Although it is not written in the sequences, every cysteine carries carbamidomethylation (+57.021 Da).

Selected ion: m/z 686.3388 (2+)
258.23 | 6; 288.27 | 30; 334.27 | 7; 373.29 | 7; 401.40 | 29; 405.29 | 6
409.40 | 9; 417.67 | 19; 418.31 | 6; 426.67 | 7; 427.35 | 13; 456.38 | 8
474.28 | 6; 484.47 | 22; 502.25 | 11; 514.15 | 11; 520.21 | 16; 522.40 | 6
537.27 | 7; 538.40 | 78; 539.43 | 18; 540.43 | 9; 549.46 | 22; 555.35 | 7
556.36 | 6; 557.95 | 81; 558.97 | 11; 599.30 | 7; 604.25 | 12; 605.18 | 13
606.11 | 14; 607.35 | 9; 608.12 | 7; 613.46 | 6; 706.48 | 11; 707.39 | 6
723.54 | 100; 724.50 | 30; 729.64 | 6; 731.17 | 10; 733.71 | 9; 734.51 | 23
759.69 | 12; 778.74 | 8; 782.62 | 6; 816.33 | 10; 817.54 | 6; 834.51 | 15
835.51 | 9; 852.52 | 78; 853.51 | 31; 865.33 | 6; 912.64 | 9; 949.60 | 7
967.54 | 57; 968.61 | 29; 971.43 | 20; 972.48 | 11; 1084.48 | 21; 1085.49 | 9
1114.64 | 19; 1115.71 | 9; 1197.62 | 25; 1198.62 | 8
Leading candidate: AGEFDEGQHILR
Estimated confidence: 99%
Also possible: none found
Elemental formula: C59H90N18O20
Monoisotopic mass: 1370.6579 Da
Precursor error: +3.8 ppm
Matched intensity: 72%
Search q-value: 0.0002
Organism: Bdellovibrio bacteriovorus
Precursor neutral mass: 1370.663 Da
Residues whose order the peaks leave open: A1-E3, G7-Q8
What each peak is: {"258.23": "b3", "288.27": "y2", "401.40": "y3", "405.29": "b4", "484.47": "y8 2+", "502.25": "b5-H2O", "520.21": "b5", "538.40": "y4", "539.43": "y4 isotope", "557.95": "y9 2+", "599.30": "b11 2+", "613.46": "y10-H2O 2+", "706.48": "y6-NH3", "707.39": "y6-NH3 isotope", "723.54": "y6", "724.50": "y6 isotope", "816.33": "b8-H2O", "834.51": "y7-H2O or b8", "852.52": "y7", "853.51": "y7 isotope", "949.60": "y8-H2O", "967.54": "y8", "968.61": "y8 isotope", "971.43": "b9", "972.48": "b9 isotope", "1084.48": "b10", "1085.49": "b10 isotope", "1114.64": "y9", "1115.71": "y9 isotope", "1197.62": "b11", "1198.62": "b11 isotope"}

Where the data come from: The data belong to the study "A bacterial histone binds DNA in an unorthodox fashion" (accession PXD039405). Sample details: organism: Bdellovibrio bacteriovorus; material: cells; extract: sucrose gradient top fraction (soluble cytosolic proteins); method: LTQ Orbitrap Velos, CID, 120 min stepped gradient. The sample was digested using trypsin. Ion dissociation was performed by CID. Low-resolution MS/MS; allow 0.5 m/z on fragment masses.